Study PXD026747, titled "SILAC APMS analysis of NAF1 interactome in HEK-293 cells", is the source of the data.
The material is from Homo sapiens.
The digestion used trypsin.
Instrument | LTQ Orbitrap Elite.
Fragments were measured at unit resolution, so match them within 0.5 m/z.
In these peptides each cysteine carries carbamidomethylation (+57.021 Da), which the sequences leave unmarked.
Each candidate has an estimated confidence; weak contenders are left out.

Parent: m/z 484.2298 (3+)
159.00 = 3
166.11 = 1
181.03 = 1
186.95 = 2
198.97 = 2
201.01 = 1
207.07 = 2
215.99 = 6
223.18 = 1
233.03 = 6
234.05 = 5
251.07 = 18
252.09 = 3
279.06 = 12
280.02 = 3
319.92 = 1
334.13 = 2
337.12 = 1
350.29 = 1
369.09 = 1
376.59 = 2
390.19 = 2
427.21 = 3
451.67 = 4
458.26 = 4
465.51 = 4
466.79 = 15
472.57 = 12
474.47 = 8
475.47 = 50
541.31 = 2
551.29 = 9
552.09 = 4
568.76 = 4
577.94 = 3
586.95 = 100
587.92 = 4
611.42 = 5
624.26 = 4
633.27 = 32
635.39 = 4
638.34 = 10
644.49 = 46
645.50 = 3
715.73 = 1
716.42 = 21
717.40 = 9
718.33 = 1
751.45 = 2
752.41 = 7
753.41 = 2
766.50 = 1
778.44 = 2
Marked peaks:
458.26,y8++
586.95,y11++
644.49,y12++
279.06,b2
251.07,a2
Rank 1: YDAGEHGLQEAEK(+4.03) [firm]
Error: +0.1 ppm | Matched intensity: 39% | Protein's organism: Homo sapiens | Measured neutral mass: 1449.668 Da | Residues whose order the peaks leave open: A3-E5, H6-K13